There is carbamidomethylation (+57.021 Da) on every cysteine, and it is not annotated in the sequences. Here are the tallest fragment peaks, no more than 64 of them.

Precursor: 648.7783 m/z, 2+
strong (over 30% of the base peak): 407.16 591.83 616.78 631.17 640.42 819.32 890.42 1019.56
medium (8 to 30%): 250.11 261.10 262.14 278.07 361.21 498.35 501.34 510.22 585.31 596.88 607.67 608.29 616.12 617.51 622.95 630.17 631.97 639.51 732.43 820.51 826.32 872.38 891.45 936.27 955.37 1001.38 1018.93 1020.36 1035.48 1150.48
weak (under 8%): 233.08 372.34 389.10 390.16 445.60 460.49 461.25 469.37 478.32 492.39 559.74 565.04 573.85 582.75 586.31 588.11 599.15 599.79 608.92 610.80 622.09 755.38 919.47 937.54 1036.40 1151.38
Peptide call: NYEASM(+15.99)SHVDK, probability 0.99
Modified residues: oxidation on M6; Molecular formula: C53H81N15O21S; Mass error: -2.4 ppm; Share of listed intensity explained: 57%; Bonds covered: 10 of 10; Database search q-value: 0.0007; From protein: Inositol polyphosphate-5-phosphatase A (Inpp5a, Q7TNC9); Organism: Mus musculus; Observed mass: 1295.542 Da; Stretches of unproven order: none
Labelled peaks:
250.11: a2+
261.10: b2-NH3+
262.14: y2+
278.07: b2+
361.21: y3+
389.10: b3-H2O+
390.16: b3-NH3+
407.16: b3+
478.32: b4+
498.35: y4+
501.34: y9-H2O++
510.22: y9++
582.75: y10-H2O++
585.31: y5+
586.31: y5+ 13C
591.83: y10++
732.43: y6+
819.32: y7+
820.51: y7+ 13C
872.38: y8-H2O+
890.42: y8+
891.45: y8+ 13C
919.47: b8-NH3+
936.27: b8+
1001.38: y9-H2O+
1019.56: y9+
1035.48: b9+
1036.40: b9+ 13C
1150.48: b10+
1151.38: b10+ 13C

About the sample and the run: The analysed material came from Mus musculus. The study identifies proteins associated with native metabotropic glutamate receptor 1 (mGlu1) in mouse cerebellum by co-immunoprecipitation with anti-mGlu1α antibodies followed by LC-MS/MS. Immunoprecipitations from wild-type cerebellum were compared with those from Grm1 knockout cerebellum, which served as controls for nonspecific binding, using two antibodies (rabbit and guinea pig). Digested with trypsin. Instrument used: LTQ Orbitrap. Fragmentation used: CID. Fragments were measured at unit resolution, so match them within 0.5 m/z.